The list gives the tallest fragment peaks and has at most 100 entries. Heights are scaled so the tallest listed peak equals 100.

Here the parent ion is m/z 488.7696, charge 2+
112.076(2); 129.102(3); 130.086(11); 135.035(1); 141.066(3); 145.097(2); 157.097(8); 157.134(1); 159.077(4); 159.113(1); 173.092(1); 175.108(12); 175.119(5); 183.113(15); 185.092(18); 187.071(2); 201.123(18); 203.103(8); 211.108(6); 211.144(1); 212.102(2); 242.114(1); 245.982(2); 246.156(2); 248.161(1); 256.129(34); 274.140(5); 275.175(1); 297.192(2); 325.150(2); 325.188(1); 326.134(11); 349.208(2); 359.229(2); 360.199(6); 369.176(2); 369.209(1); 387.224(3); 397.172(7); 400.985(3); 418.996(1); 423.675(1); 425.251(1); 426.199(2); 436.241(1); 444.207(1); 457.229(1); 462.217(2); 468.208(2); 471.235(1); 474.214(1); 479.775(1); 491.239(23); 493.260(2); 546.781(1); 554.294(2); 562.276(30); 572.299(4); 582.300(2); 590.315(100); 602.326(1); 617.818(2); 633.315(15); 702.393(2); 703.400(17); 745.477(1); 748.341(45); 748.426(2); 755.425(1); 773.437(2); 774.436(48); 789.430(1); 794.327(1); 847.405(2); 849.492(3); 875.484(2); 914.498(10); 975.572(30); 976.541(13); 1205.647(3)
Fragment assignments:
  248.161 y2 +TK
  349.208 y3 +T
  436.241 y4 +S
  493.260 y5 +G
  590.315 y6 +P
  703.400 y7 +L
  774.436 y8 +A
  875.484 y9 +T
  203.103 b2 +TT
  274.140 b3 +A
  387.224 b4 +L
  129.102 y1-H2O
  130.086 y1-NH3
  572.299 y6-H2O
  185.092 b2-H2O
  256.129 b3-H2O
  369.209 b4-H2O
  175.108 a2
  359.229 a4
  145.097 int. TA-CO
  173.092 int. TA
  211.144 int. LP
  242.114 int. PGS
  444.207 int. PGSTT
Top hit: TTALPGSTTK [99%]
Formula: C41H73N11O16; From protein: Mucin-12 (MUC12, Q9UKN1); Location: 620-629; Residues the ladder does not order: T9-K10
Likely interfering peptide: EVDAAMNAR [z=2] - y1 175.119, y2 246.156, y3 360.199, y4 491.239, y5 562.276, y6 633.315, y7 748.341, y8 847.405

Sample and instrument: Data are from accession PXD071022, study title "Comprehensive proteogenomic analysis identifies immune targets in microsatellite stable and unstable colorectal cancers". The origin of the sample is Homo sapiens. The peptides under study were measured in the absence of a protease digestion step. The instrument used was Orbitrap Ascend.